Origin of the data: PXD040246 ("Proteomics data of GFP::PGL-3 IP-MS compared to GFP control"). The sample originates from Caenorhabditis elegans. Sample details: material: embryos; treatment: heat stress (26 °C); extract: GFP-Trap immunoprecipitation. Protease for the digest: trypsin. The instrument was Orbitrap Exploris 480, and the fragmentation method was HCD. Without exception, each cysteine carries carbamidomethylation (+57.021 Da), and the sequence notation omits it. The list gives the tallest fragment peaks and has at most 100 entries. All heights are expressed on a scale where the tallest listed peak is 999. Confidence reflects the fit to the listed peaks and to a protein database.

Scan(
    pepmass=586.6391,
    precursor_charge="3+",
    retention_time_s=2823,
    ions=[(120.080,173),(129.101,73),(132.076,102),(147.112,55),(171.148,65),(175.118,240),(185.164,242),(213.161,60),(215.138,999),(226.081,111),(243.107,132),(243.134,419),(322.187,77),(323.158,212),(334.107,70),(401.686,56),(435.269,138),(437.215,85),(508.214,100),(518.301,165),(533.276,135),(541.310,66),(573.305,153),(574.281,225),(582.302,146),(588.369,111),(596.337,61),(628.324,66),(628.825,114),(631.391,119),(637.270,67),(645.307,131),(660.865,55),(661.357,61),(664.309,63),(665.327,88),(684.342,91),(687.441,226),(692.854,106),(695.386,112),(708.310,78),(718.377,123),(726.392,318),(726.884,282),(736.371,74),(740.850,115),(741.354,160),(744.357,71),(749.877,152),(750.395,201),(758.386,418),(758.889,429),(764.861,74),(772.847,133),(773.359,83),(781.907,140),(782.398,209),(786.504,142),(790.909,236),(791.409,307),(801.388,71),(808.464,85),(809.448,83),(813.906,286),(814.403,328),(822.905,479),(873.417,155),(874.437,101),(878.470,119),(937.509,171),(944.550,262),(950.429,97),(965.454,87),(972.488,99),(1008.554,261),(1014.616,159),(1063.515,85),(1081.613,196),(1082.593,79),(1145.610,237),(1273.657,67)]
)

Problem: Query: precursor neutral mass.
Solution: 1756.895 Da [(m/z − 1.00728) × 3].

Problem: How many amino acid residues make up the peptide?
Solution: It contains 14 residues.

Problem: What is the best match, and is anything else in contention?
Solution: {"IENQQHAELLM[Oxidation]LFR": "high"}

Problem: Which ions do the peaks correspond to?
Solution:
imm. F 120.080
y1 175.118
a2 215.138
int NQ 243.107
b2 243.134
y2 322.187
y3 435.269
y9-CH4SO^2+ 541.310
y9^2+ 573.305
y4 582.302
y10-H2O^2+ 628.324
y10-NH3^2+ 628.825
y5-CH4SO 631.391
y11-NH3^2+ 692.854
y5 695.386
y12-CH4SO^2+ 726.392
y12-NH3^2+ 749.877
y12^2+ 758.386
y12^2+ isotope 758.889
y13-CH4SO^2+ 790.909
y13-CH4SO^2+ isotope 791.409
y6 808.464
y13-H2O^2+ 813.906
y13-NH3^2+ 814.403
y13^2+ 822.905
y7 937.509
y8-CH4SO 944.550
b8 950.429
y8 1008.554
b9 1063.515
y9-CH4SO 1081.613
y9 1145.610
y10 1273.657